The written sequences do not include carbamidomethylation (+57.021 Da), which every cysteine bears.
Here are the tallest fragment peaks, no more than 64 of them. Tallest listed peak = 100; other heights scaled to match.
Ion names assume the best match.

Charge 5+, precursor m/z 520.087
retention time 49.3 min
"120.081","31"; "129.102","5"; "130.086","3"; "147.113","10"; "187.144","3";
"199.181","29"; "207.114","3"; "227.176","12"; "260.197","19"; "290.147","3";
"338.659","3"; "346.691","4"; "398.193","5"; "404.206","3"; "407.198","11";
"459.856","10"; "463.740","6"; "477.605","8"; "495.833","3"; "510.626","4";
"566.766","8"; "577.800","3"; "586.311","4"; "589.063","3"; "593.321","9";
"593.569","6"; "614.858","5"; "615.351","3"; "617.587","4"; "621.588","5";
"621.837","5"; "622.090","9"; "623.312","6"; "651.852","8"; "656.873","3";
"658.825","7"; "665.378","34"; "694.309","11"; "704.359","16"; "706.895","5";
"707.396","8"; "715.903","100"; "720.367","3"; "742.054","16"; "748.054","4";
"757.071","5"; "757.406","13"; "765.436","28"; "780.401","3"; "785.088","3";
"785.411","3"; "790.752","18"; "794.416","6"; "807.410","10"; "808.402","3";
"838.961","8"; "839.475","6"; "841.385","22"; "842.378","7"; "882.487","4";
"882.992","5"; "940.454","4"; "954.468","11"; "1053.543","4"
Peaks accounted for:
* 147.11 = y1 +K
* 260.20 = y2 +I
* 614.86 = y10(2+)
* 665.38 = y11(2+) +T
* 715.90 = y12(2+) +T
* 477.61 = y12(3+)
* 765.44 = y13(2+) +V
* 510.63 = y13(3+)
* 882.49 = y15(2+) +SF
* 757.07 = y19(3+)
* 790.75 = y20(3+) +T
* 227.18 = b2 +IL
* 129.10 = y1-H2O
* 130.09 = y1-NH3
* 706.90 = y12-H2O(2+)
* 707.40 = y12-NH3(2+)
* 199.18 = a2
* 120.08 = imm(F)
* 882.99 = y15(2+)+i
Best match: ILTERGYSFVTTAEREIVRDIK
Match confidence: high
Modified residues: none
Theoretical neutral mass: 2595.4021 Da
Explained intensity: 54%
Backbone bonds with an ion: 9 of 21
Precursor neutral mass: 2595.399 Da
Stretches of unproven order: E4-Y7, S8-F9, A13-D20

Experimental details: Sample species: Homo sapiens. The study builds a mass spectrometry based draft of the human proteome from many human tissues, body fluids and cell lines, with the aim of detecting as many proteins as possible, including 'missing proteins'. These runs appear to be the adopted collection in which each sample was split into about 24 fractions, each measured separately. The sample was digested using trypsin. The technique used to fragment the peptides was HCD.